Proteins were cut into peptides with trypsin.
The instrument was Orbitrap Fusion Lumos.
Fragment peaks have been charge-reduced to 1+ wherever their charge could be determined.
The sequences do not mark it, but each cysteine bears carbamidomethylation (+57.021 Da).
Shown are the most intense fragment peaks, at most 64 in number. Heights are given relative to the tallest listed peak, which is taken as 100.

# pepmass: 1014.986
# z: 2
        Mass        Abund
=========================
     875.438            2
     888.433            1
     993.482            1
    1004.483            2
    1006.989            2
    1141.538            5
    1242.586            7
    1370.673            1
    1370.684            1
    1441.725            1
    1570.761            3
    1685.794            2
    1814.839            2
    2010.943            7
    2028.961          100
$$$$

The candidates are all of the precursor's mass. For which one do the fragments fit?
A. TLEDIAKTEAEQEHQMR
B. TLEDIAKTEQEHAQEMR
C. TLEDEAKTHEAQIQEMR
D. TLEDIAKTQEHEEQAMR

The answer is C. b and y ions matched in the spectrum: 3 for A, 3 for B, 10 for C and 3 for D.

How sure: confident
Explained peaks:
875.438	y7
888.433	b8
1004.483	y8
1141.538	y9
1242.586	y10
1370.684	y11
1441.725	y12
1570.761	y13
1685.794	y14
1814.839	y15
2028.961	p